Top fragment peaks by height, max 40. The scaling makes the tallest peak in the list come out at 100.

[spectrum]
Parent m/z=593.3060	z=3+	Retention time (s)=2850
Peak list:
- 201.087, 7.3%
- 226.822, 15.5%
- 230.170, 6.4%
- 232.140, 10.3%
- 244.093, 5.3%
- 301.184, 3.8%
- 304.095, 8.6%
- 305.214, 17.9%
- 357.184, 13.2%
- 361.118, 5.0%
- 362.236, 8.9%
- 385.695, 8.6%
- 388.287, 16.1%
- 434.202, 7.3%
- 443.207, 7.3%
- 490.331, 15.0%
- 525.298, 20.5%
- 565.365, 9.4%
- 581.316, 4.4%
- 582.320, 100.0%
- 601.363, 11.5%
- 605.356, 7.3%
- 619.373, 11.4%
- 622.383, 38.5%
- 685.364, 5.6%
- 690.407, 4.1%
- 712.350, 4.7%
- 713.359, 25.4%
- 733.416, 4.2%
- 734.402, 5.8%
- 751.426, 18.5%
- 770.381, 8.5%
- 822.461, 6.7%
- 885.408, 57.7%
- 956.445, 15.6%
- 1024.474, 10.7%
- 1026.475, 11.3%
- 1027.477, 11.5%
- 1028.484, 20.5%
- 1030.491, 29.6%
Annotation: 582.320 [b(3)+] | 885.408 [b(6)+] | 622.383 [y(3)+] | 713.359 [b(4)+] | 525.298 [b(2)+] | 751.426 [y(4)+] | 305.214 [whole tag] | 956.445 [b(7)+] | 490.331 [int GK(tmtpro)] | 601.363 [int EGK(tmtpro)-H2O] | 1027.477 [b(8)+] | 619.373 [int EGK(tmtpro)] | 565.365 [y(2)+] | 362.236 [b(1)+] | 304.095 [int MGD] | 770.381 [b(5)+] | 201.087 [int AE] | 605.356 [y(3)-NH3+] | 822.461 [y(5)+] | 734.402 [y(4)-NH3+] | 685.364 [a(4)+] | 244.093 [int GDA] | 361.118 [int GMGD] | 733.416 [y(4)-H2O+] | 690.407 [int AEGK(tmtpro)]
Candidates:
- (tmtpro)-GYGMGDAAEGK(tmtpro)N (prob. 99%)
PTMs: a TMTpro tag on the N-terminus and a TMTpro tag on K11
Matched intensity: 72%
Bonds covered: 10 of 11
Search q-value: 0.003

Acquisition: The peptides result from digestion with trypsin. The spectra were recorded on Orbitrap Fusion Lumos.